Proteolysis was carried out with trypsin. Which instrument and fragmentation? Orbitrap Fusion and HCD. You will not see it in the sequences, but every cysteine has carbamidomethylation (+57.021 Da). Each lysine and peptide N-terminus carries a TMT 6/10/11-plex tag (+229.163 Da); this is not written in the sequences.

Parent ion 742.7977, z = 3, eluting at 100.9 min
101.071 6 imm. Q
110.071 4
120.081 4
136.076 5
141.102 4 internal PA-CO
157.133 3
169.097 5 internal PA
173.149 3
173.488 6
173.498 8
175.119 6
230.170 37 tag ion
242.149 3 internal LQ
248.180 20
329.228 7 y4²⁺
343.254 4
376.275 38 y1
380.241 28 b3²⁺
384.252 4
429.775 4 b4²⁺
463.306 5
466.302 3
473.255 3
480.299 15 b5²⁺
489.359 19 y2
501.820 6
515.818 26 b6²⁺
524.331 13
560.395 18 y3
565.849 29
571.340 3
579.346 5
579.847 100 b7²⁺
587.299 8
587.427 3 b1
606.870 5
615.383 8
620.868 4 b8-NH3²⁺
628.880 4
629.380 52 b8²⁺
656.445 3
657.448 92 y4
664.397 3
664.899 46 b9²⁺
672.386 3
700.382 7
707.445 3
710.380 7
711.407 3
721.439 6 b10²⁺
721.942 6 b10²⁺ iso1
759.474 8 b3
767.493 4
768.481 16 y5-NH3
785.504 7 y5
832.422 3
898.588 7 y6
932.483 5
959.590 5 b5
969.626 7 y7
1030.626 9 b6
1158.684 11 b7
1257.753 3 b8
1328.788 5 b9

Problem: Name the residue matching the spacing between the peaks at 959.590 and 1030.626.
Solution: Gap: 71.036 | Match: alanine (A) | Residue mass: 71.037

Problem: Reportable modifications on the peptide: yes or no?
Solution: No.

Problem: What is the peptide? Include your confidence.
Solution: KGDVTAQVALQPALK, 99%

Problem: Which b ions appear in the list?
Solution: b1, b3, b4, b5, b6, b7, b8, b9 and b10.

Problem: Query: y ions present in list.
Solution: y1, y2, y3, y4, y5, y6 and y7.